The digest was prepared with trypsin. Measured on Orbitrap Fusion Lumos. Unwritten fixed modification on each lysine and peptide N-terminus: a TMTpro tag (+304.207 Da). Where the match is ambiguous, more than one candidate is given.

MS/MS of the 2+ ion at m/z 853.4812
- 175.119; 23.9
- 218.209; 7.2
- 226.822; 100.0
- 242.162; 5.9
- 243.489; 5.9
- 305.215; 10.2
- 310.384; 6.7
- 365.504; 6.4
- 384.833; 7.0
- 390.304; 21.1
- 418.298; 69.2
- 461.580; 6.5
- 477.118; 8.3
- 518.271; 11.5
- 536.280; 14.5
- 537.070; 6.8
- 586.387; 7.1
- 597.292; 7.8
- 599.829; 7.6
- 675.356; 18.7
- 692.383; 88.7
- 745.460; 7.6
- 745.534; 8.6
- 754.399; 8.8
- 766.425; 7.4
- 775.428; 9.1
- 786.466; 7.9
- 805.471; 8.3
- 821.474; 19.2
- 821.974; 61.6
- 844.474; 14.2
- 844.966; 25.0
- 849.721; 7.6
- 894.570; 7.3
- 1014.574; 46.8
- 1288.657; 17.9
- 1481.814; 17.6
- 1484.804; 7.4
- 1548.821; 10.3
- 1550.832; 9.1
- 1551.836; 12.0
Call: LPAAEIDPTYRR
Confidence in the match: 90%
Lower-ranked matches: -
Mods: only the fixed ones
Chemical formula: C70[13C]7H125N19[15N]2O22
Monoisotopic mass: 1704.9484 Da
Mass error: -0.3 ppm
Matched intensity: 49%
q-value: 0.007
Residues the ladder does not order: P2-A3, A4-E5, I6-D7, P8-R11
Marked peaks:
- y1, 175.12
- tag ion, 305.22
- a1, 390.30
- b1, 418.30
- int(PTYR), 518.27
- b3, 586.39
- y5-NH3, 675.36
- y5, 692.38
- b11(2+), 766.43
- b5, 786.47
- p-H2O(2+), 844.47
- p-NH3(2+), 844.97
- b7, 1014.57
- y11, 1288.66